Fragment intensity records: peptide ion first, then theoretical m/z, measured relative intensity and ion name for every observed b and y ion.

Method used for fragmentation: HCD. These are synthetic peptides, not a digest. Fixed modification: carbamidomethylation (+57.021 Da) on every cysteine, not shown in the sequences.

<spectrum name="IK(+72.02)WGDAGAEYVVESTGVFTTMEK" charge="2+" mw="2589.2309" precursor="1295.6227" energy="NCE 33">
<mzs>147.113 276.155 314.207 407.196 500.287 508.244 557.308 609.291 672.335 756.360 800.394 912.450 1000.473 1013.497 1100.529 1229.572 1328.640 1427.709 1590.772 1719.815 1847.873</mzs>
<intensities>15 13 100 17 13 26 8 32 8 54 7 30 7 29 44 45 49 27 24 14 9</intensities>
<assignment>"y1" "y2" "b2" "y3" "b3" "y4" "b4" "y5" "b5" "y6" "b7" "y8" "b9" "y9" "y10" "y11" "y12" "y13" "y14" "y15" "y17"</assignment>
</spectrum>

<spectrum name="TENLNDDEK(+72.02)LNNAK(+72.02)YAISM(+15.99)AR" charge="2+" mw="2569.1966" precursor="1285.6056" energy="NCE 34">
<mzs>175.119 231.098 246.156 345.140 393.191 458.225 480.223 593.308 664.345 802.321 827.408 931.364 1027.524 1098.561 1212.604 1326.647 1439.731 1639.847</mzs>
<intensities>37 39 22 55 13 18 100 47 64 13 71 10 35 34 33 63 44 19</intensities>
<assignment>"y1" "b2" "y2" "b3" "y3" "b4" "y4" "y5" "y6" "b7" "y7" "b8" "y8" "y9" "y10" "y11" "y12" "y13"</assignment>
</spectrum>

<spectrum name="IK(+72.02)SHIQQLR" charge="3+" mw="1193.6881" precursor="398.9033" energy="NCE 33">
<mzs>175.119 269.653 288.203 314.207 397.735 401.239 416.262 441.251 538.298 541.309 544.320 657.404 794.463 881.495 907.500</mzs>
<intensities>36 2 10 8 45 6 26 23 14 36 99 100 28 27 1</intensities>
<assignment>"y1" "b4^2" "y2" "b2" "y6^2" "b3" "y3" "y7^2" "b4" "y8^2" "y4" "y5" "y6" "y7" "b7"</assignment>
</spectrum>

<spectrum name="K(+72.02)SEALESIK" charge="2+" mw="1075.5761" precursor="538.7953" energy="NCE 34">
<mzs>147.113 260.197 288.155 347.229 417.198 476.271 589.356 660.393 789.435 876.467</mzs>
<intensities>68 18 22 38 19 28 17 43 67 100</intensities>
<assignment>"y1" "y2" "b2" "y3" "b3" "y4" "y5" "y6" "y7" "y8"</assignment>
</spectrum>

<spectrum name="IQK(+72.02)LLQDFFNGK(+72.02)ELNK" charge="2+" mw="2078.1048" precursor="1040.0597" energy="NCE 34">
<mzs>147.113 242.150 261.156 374.240 442.266 503.282 555.350 668.434 703.398 760.420 796.493</mzs>
<intensities>6 26 16 15 100 14 19 3 9 44 2</intensities>
<assignment>"y1" "b2" "y2" "y3" "b3" "y4" "b4" "b5" "y5" "y6" "b6"</assignment>
</spectrum>

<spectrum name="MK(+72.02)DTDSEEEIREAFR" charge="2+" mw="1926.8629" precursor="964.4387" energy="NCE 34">
<mzs>175.119 322.187 332.164 393.224 447.191 460.751 522.267 525.272 633.310 741.347 791.452 798.860 898.919 1049.537 1250.509 1535.653</mzs>
<intensities>43 5 21 27 16 8 16 18 100 81 11 15 7 5 5 7</intensities>
<assignment>"y1" "y2" "b2" "y3" "b3" "y7^2" "y4" "y8^2" "y10^2" "y12^2" "y6" "y13^2" "y14^2" "y8" "b10" "b12"</assignment>
</spectrum>

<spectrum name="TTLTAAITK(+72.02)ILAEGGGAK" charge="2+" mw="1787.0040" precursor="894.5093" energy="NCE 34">
<mzs>147.113 203.103 218.150 275.171 316.187 332.193 389.214 417.234 488.271 518.257 558.817 559.309 589.294 672.393 702.378 773.440 815.462 973.556 1015.578 1086.641 1116.626 1229.710 1300.747 1371.784 1472.832 1585.916</mzs>
<intensities>8 21 4 6 8 11 51 10 7 36 1 13 64 4 62 2 52 1 39 1 100 58 50 28 21 4</intensities>
<assignment>"y1" "b2" "y2" "y3" "b3" "y4" "y5" "b4" "b5" "y6" "y11^2" "b6" "y7" "b7" "y8" "b8" "y9" "b9" "y10" "b10" "y11" "y12" "y13" "y14" "y15" "y16"</assignment>
</spectrum>